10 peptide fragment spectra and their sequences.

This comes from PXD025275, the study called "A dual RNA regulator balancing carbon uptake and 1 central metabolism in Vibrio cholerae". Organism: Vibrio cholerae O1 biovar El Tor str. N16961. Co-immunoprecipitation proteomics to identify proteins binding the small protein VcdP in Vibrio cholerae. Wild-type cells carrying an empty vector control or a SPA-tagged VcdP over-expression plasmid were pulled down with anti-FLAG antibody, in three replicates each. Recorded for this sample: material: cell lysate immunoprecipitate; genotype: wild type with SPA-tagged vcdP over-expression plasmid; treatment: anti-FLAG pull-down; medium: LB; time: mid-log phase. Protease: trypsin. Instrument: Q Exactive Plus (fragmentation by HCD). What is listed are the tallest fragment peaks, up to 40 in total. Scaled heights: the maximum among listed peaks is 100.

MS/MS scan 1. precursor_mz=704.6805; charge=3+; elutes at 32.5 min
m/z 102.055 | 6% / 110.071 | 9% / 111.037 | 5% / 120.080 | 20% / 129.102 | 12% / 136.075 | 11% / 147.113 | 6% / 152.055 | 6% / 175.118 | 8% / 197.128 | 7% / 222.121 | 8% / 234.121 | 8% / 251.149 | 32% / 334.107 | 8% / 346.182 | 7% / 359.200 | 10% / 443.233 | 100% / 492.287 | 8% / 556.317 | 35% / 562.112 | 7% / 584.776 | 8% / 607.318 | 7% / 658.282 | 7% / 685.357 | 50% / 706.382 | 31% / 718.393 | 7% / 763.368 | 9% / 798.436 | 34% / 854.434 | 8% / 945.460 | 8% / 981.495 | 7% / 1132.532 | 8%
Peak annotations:
m/z 102.055: E immonium
m/z 110.071: H immonium
m/z 175.118: y1
m/z 222.121: y4++
m/z 251.149: b2
m/z 334.107: internal GEM[Oxidation]
m/z 346.182: y3
m/z 443.233: y4
m/z 492.287: b5
m/z 556.317: y5
m/z 607.318: b6
m/z 685.357: y6
m/z 706.382: b7
m/z 798.436: y7
Interpretation: IHGLADVM[Oxidation]QGEM[Oxidation]IELPGNR (confident)
Modified residues: oxidation on M8 and oxidation on M12
Intensity explained: 69%
Protein's organism: Vibrio cholerae

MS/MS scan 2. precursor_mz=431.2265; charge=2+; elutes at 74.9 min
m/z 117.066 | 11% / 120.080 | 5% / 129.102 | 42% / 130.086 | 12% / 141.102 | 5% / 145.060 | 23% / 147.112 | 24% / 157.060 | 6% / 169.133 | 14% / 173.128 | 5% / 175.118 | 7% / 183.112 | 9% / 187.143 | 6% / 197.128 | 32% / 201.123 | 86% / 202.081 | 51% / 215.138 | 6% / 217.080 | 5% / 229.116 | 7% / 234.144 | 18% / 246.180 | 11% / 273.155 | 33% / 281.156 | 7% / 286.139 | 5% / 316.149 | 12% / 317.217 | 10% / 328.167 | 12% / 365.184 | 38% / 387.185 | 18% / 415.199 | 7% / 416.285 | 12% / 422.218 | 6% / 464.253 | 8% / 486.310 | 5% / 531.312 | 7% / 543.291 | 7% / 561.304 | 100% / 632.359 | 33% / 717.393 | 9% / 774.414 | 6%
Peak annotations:
m/z 117.066: a2
m/z 129.102: y1-H2O
m/z 130.086: y1-NH3
m/z 145.060: b2
m/z 147.112: y1
m/z 169.133: internal VP-CO
m/z 197.128: internal VP
m/z 202.081: b3
m/z 234.144: y2
m/z 281.156: y5++
m/z 328.167: internal PVM
m/z 365.184: y3
m/z 415.199: internal PVMS
m/z 422.218: parent-H2O++
m/z 464.253: y4
m/z 543.291: y5-H2O
m/z 561.304: y5
m/z 717.393: y7
m/z 774.414: y8
Interpretation: SGGVPVMSK (confident)
Modified residues: none
Intensity explained: 59%
Protein's organism: Vibrio cholerae

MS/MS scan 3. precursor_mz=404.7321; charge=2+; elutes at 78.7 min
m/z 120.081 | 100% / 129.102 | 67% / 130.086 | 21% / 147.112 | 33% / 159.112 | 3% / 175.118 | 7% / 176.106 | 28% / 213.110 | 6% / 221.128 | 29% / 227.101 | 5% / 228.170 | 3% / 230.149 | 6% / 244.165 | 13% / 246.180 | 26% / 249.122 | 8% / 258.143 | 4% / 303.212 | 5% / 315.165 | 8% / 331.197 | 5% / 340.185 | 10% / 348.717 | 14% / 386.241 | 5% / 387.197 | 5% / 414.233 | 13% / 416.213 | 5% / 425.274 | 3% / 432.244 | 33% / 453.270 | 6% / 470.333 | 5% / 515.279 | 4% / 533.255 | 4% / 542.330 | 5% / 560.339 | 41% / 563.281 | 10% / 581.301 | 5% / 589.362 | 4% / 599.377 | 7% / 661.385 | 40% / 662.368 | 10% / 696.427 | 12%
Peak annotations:
m/z 120.081: F immonium
m/z 129.102: y1-H2O
m/z 130.086: y1-NH3
m/z 147.112: y1
m/z 221.128: a2
m/z 228.170: y2-H2O
m/z 230.149: internal TK
m/z 246.180: y2
m/z 249.122: b2
m/z 315.165: internal KGE
m/z 331.197: y6++
m/z 414.233: y4-H2O
m/z 416.213: internal TKGE
m/z 432.244: y4
m/z 542.330: y5-H2O
m/z 560.339: y5
m/z 563.281: b5
m/z 661.385: y6
Interpretation: FTKGEVK (confident)
Modified residues: none
Intensity explained: 73%
Protein's organism: Vibrio cholerae

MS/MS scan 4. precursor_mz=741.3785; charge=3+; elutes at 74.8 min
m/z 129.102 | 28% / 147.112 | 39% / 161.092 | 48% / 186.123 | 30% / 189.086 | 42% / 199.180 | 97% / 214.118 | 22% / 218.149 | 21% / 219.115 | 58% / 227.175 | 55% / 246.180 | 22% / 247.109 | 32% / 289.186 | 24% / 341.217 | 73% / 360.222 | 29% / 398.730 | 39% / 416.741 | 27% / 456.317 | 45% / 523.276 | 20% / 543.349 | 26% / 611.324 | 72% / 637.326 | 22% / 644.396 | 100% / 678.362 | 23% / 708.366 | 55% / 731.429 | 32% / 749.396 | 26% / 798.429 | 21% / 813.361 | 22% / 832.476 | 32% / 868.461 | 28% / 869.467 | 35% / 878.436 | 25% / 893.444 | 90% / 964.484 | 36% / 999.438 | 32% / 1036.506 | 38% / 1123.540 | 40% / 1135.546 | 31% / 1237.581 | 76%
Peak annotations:
m/z 129.102: y1-H2O
m/z 147.112: y1
m/z 199.180: a2
m/z 214.118: internal AAA
m/z 218.149: y2
m/z 227.175: b2
m/z 289.186: y3
m/z 341.217: b3
m/z 360.222: y4
m/z 637.326: y6
m/z 708.366: y7
m/z 893.444: y9
m/z 964.484: y10
m/z 1135.546: y12
Interpretation: IINVGSVVGTM[Oxidation]GNAGQANYAAAK (confident)
Modified residues: oxidation on M11
Intensity explained: 39%
Protein's organism: Vibrio cholerae

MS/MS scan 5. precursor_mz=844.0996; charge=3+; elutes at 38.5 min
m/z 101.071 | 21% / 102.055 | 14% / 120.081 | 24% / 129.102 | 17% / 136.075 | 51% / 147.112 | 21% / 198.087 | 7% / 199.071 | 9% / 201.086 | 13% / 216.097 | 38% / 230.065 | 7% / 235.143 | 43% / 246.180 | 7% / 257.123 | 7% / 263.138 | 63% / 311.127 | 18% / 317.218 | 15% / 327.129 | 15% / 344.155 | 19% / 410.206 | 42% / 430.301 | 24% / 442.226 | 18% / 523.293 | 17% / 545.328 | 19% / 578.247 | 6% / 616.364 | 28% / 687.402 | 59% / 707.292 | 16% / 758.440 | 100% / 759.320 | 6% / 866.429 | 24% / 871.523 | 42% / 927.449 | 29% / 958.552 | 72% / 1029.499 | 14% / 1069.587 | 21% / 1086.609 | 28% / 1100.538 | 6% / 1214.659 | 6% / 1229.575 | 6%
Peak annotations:
m/z 101.071: Q immonium
m/z 102.055: E immonium
m/z 120.081: F immonium
m/z 129.102: y1-H2O
m/z 136.075: Y immonium
m/z 147.112: y1
m/z 198.087: internal SQ-H2O
m/z 201.086: internal AE
m/z 216.097: internal SQ
m/z 235.143: a2
m/z 246.180: y2
m/z 257.123: internal QQ
m/z 263.138: b2
m/z 317.218: y3
m/z 344.155: internal SQQ
m/z 410.206: b3
m/z 430.301: y4
m/z 523.293: b4
m/z 545.328: y5
m/z 616.364: y6
m/z 687.402: y7
m/z 758.440: y8
m/z 866.429: b7
m/z 871.523: y9
m/z 958.552: y10
m/z 1029.499: b8
m/z 1069.587: y11-NH3
m/z 1086.609: y11
m/z 1100.538: b9
m/z 1214.659: y12
m/z 1229.575: b10
Interpretation: VYFLSQQYAESQQSLAAADLAVK (confident)
Modified residues: none
Intensity explained: 88%
Protein's organism: Vibrio cholerae

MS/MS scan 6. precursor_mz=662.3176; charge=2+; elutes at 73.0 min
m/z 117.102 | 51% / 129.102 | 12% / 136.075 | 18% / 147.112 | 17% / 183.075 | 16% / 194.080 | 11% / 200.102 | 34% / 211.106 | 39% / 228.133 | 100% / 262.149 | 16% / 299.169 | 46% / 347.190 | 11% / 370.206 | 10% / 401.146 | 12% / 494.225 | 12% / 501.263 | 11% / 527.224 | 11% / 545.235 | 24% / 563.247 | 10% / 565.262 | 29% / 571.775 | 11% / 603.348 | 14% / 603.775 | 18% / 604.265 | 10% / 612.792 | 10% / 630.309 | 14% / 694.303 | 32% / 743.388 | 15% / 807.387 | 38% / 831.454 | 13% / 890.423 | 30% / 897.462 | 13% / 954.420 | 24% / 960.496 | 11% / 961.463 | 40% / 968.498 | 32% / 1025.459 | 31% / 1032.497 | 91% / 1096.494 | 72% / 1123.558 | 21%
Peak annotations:
m/z 129.102: y1-H2O
m/z 147.112: y1
m/z 200.102: internal QA
m/z 211.106: b2-NH3
m/z 228.133: b2
m/z 299.169: b3
m/z 347.190: y3
m/z 370.206: b4
m/z 494.225: y4
m/z 501.263: y5-CH4SO
m/z 565.262: y5
m/z 603.775: y11-H2O++
m/z 604.265: y11-NH3++
m/z 630.309: y6-CH4SO
m/z 694.303: y6
m/z 743.388: y7-CH4SO
m/z 807.387: y7
m/z 890.423: y8-CH4SO
m/z 954.420: y8
m/z 961.463: y9-CH4SO
m/z 1025.459: y9
m/z 1032.497: y10-CH4SO
m/z 1096.494: y10
Interpretation: VQAAM[Oxidation]LEAM[Oxidation]AEK (confident)
Modified residues: oxidation on M5 and oxidation on M9
Intensity explained: 71%
Protein's organism: Vibrio cholerae

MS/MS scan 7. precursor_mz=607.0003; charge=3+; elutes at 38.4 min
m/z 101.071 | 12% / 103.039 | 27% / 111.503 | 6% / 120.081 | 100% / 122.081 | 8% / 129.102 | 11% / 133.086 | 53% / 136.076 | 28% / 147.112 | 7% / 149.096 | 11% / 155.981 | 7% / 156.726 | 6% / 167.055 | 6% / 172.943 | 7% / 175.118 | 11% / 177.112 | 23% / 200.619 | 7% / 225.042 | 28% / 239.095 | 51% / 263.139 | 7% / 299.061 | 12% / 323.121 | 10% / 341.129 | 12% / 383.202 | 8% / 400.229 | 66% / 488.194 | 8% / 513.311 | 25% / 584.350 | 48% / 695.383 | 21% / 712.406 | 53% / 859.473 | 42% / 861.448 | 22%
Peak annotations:
m/z 101.071: Q immonium
m/z 120.081: F immonium
m/z 136.076: Y immonium
m/z 175.118: y1
m/z 200.619: y3++
m/z 383.202: y3-NH3
m/z 400.229: y3
m/z 513.311: y4
m/z 584.350: y5
m/z 695.383: y6-NH3
m/z 712.406: y6
m/z 859.473: y7
m/z 861.448: b8
Interpretation: IGYINTAQVFQALPQR (fairly confident)
Modified residues: none
Intensity explained: 60%
Protein's organism: Vibrio cholerae

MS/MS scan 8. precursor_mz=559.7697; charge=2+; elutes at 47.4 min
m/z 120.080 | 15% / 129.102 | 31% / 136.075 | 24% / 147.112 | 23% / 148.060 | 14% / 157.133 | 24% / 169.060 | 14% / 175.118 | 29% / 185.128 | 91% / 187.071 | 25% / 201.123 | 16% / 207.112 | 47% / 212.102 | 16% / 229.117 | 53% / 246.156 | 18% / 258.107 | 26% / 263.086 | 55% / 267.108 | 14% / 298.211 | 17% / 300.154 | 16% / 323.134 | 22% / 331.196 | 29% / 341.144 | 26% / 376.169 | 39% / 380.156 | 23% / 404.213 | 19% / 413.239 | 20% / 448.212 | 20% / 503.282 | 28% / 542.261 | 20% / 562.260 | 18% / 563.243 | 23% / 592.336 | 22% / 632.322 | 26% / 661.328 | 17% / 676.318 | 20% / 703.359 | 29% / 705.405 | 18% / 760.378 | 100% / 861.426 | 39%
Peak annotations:
m/z 129.102: y1-H2O
m/z 147.112: y1
m/z 169.060: b2-H2O
m/z 187.071: b2
m/z 258.107: b3
m/z 300.154: internal AEV
m/z 341.144: b4-H2O
m/z 404.213: y3
m/z 503.282: y4
m/z 632.322: y5
m/z 703.359: y6
m/z 760.378: y7
m/z 861.426: y8
Interpretation: EGATGAEVQEK (confident)
Modified residues: none
Intensity explained: 36%
Protein's organism: Vibrio cholerae

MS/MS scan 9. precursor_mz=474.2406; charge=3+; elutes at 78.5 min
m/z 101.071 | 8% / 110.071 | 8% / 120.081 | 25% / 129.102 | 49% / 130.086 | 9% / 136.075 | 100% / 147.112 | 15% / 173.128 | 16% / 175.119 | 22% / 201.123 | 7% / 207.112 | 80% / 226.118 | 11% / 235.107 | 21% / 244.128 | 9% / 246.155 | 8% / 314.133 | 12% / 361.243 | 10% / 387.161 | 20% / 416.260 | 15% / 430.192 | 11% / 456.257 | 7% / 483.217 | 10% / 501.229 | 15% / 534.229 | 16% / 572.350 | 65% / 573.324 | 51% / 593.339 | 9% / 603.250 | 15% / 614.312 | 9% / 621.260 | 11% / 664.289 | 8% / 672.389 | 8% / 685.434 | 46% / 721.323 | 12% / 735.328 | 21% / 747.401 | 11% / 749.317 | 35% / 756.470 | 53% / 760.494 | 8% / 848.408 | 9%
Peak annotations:
m/z 101.071: Q immonium
m/z 120.081: F immonium
m/z 129.102: y1-H2O
m/z 130.086: y1-NH3
m/z 147.112: y1
m/z 314.133: internal PDT
m/z 361.243: y3
m/z 387.161: b3
m/z 534.229: b4
m/z 573.324: y5
m/z 603.250: b5-H2O
m/z 621.260: b5
m/z 672.389: y6
m/z 721.323: a6
m/z 749.317: b6
Interpretation: RDDFSQVPDTLK (confident)
Modified residues: none
Intensity explained: 34%
Protein's organism: Vibrio cholerae

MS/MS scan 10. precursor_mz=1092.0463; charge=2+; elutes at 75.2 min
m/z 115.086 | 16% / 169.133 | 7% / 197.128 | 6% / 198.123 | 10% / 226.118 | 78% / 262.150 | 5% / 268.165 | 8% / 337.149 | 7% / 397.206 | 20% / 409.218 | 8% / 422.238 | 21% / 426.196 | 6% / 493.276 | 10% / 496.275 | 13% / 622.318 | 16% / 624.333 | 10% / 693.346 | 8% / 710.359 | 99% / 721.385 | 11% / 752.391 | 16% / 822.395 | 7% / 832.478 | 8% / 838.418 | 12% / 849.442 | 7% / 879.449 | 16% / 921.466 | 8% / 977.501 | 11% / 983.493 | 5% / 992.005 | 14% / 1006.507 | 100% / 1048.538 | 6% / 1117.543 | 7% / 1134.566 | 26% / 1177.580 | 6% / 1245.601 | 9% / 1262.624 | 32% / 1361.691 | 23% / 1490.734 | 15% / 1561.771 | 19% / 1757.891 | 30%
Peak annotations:
m/z 169.133: internal PV-CO
m/z 197.128: internal PV
m/z 198.123: internal PQ-CO
m/z 226.118: internal PQ
m/z 262.150: y2
m/z 268.165: internal PVA
m/z 397.206: internal PVAE
m/z 409.218: y3
m/z 422.238: internal PQPV
m/z 426.196: b4
m/z 493.276: internal PQPVA
m/z 496.275: internal PVAEV
m/z 622.318: b6
m/z 624.333: internal PVAEVQ
m/z 710.359: y6
m/z 822.395: b8
m/z 838.418: y7
m/z 879.449: y16++
m/z 921.466: b9
m/z 983.493: y18-NH3++
m/z 992.005: y18++
m/z 1006.507: y9
m/z 1117.543: y10-NH3
m/z 1134.566: y10
m/z 1177.580: b11
m/z 1245.601: y11-NH3
m/z 1262.624: y11
m/z 1361.691: y12
m/z 1490.734: y13
m/z 1561.771: y14
m/z 1757.891: y16
Interpretation: AEPQPVAEVQQPAQPGFFSR (confident)
Modified residues: none
Intensity explained: 88%
Protein's organism: Vibrio cholerae